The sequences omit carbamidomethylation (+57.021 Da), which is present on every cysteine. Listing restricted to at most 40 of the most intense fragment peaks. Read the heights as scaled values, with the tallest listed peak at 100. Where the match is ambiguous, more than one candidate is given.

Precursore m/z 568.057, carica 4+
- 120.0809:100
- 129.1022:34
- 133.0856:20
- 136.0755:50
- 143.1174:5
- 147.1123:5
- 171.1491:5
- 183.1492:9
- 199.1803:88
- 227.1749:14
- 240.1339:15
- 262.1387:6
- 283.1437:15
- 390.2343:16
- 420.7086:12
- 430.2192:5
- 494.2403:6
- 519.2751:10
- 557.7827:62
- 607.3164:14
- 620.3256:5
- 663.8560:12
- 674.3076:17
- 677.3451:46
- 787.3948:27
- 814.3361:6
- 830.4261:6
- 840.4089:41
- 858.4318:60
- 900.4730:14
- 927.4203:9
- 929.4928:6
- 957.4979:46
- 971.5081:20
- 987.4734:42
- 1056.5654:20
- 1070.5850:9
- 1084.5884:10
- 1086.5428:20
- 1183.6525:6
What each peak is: y1 +K (147.1123), y2 +D (262.1387), y3 +K (390.2343), y4 +E (519.2751), y5 +T (620.3256), y6 +G (677.3451), y7 +Y (840.4089), y7^2 (420.7086), y8 +F (987.4734), y8^2 (494.2403), y9 +V (1086.5428), b2 +II (227.1749), b7 (787.3948), b8 +L (900.4730), b10 +LA (1084.5884), b11 +V (1183.6525), y1-H2O (129.1022), a2 (199.1803), imm. F (120.0809), imm. Y (136.0755)
Rank 1: IISSDRDLLAVVFYGTEKDK (prob. 99%)
Formula: C102H165N25O33; Source protein: X-ray repair cross-complementing protein 6 (XRCC6, P12956); Species: Homo sapiens; Precursor neutral mass: 2268.199 Da

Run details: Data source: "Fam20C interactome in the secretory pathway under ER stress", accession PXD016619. The material is from Homo sapiens. Sample details: strain: HepG2; material: cells; genotype: FLAG-tagged Fam20C overexpression; extract: anti-FLAG immunoprecipitation, in-gel digest. Proteins were proteolysed with trypsin. Note that the data were acquired on Q Exactive with HCD fragmentation.